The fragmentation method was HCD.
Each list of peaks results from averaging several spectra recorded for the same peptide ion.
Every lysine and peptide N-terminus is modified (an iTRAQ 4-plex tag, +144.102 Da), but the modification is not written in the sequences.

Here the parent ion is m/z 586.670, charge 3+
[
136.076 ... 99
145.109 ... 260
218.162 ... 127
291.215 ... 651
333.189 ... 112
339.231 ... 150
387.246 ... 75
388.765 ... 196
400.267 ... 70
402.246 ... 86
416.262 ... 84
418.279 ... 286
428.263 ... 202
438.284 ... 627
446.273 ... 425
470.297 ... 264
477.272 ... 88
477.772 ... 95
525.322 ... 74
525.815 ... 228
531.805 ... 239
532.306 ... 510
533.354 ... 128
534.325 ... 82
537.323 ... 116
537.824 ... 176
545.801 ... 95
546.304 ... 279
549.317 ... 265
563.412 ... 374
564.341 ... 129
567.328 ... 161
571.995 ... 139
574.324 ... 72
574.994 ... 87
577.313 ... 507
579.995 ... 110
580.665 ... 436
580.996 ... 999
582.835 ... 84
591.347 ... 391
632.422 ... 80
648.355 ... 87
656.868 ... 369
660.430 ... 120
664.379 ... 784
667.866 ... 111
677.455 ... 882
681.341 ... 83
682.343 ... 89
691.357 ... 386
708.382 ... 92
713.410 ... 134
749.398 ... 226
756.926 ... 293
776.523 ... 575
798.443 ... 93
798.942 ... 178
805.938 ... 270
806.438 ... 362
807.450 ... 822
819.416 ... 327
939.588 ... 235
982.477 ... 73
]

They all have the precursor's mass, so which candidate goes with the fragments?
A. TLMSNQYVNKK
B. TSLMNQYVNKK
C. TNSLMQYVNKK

B fits best. b and y ion matches: 15 for A, 19 for B and 13 for C.

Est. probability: 99%
Ion assignments:
- 291.215: y1
- 563.412: y2
- 677.455: y3
- 339.231: y3++
- 776.523: y4
- 388.765: y4++
- 939.588: y5
- 470.297: y5++
- 534.325: y6++
- 591.347: y7++
- 656.868: y8++
- 713.410: y9++
- 756.926: y10++
- 333.189: b2
- 446.273: b3
- 577.313: b4
- 691.357: b5
- 819.416: b6
- 982.477: b7
- 660.430: y3-NH3
- 525.815: y6-NH3++
- 582.835: y7-NH3++
- 648.355: y8-NH3++
- 428.263: b3-H2O
- 218.162: a1
- 418.279: a3
- 549.317: a4
- 580.665: prec-H2O+++
- 580.996: prec-NH3+++
- 387.246: internal NK
- 136.076: imm Y
- 145.109: tag ion